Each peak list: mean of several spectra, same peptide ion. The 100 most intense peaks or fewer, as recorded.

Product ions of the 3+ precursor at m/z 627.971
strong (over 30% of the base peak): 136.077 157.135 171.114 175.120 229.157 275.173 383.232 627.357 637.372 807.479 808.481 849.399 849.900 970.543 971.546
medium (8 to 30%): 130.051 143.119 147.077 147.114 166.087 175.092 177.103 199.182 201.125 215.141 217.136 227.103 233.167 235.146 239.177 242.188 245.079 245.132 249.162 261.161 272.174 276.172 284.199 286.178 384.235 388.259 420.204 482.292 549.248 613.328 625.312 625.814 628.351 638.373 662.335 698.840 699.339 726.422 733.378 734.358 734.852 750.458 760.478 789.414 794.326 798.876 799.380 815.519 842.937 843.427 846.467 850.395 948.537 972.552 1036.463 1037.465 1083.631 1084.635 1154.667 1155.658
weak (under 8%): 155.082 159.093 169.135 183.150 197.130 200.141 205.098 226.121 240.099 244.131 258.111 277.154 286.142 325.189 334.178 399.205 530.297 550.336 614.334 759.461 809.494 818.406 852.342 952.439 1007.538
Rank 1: ALTEANGDIELAIENMR plus a sodium ion in place of a proton (+21.982 Da), site not determined
How sure: almost certain
Alternatives: none
From protein: Elongation factor Ts (tsf, P0A6P1); Residues: 26-42; Organism: Escherichia coli
Matched peaks: 175.120 -> y1+, 420.204 -> y3+, 549.248 -> y4+, 662.335 -> y5+, 733.378 -> y6+, 846.467 -> y7+, 698.840 -> y12++, 734.358 -> y13++, 798.876 -> y14++, 849.399 -> y15++, 286.178 -> b3+, 1036.463 -> b10+, 157.135 -> a2+, 699.339 -> y12++ isotope, 734.852 -> y13++ isotope, 799.380 -> y14++ isotope, 849.900 -> y15++ isotope, 850.395 -> y15++ 2nd isotope, 1037.465 -> b10+ isotope

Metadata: The sample was taken from Escherichia coli. The method of fragmentation was HCD.